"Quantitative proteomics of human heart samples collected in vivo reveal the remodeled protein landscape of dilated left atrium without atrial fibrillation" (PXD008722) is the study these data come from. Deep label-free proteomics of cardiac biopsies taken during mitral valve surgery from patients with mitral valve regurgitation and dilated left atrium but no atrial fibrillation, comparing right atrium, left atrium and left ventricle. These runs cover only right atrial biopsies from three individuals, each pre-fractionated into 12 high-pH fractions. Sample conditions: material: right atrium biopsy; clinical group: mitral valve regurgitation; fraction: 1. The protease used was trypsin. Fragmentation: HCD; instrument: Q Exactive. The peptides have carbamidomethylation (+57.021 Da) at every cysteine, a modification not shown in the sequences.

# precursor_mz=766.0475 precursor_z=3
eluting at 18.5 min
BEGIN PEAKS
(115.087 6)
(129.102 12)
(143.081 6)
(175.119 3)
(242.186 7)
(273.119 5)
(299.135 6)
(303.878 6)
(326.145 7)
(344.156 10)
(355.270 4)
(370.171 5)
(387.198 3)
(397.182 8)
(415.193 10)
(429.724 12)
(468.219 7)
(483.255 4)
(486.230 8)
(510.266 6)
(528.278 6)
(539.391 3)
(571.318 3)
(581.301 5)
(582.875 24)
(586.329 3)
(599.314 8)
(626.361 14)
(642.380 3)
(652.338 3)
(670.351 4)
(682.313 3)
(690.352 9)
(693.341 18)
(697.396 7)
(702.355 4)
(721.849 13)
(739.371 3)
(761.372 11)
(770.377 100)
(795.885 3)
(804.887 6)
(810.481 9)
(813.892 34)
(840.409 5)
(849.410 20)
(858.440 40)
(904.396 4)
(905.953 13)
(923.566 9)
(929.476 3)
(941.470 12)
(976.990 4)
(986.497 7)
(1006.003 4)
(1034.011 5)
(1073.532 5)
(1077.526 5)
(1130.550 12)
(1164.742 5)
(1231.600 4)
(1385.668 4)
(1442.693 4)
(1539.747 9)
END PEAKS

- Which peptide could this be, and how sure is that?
  1. AASGGAALASPGPGTGSGAPAGSGGKER	near certain, 99%

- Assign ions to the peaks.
  175.119  y1 +R
690.352  y7
858.440  y9 +PA
429.724  y9++
929.476  y10 +A
986.497  y11 +G
1073.532  y12 +S
1130.550  y13 +G
1231.600  y14 +T
1385.668  y16 +PG
693.341  y16++
1442.693  y17 +G
721.849  y17++
1539.747  y18 +P
770.377  y18++
813.892  y19++ +S
849.410  y20++ +A
905.953  y21++ +L
941.470  y22++ +A
976.990  y23++ +A
1034.011  y25++ +GG
1077.526  y26++ +S
143.081  b2 +AA
344.156  b5 +SGG
415.193  b6 +A
486.230  b7 +A
599.314  b8 +L
670.351  b9 +A
761.372  y18-H2O++
804.887  y19-H2O++
840.409  y20-H2O++
326.145  b5-H2O
397.182  b6-H2O
468.219  b7-H2O
581.301  b8-H2O
652.338  b9-H2O
739.371  b10-H2O
115.087  a2
387.198  a6
571.318  a8
273.119  internal-ASGG
370.171  internal-PAGSG

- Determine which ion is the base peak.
  The peak at m/z 770.377 is the ion y18++, which here means the last 18 residues (PGPGTGSGAPAGSGGKER), charge 2+.

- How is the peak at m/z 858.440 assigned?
  m/z 858.440 is labelled y9, which refers to the last 9 residues (PAGSGGKER), charge 1+.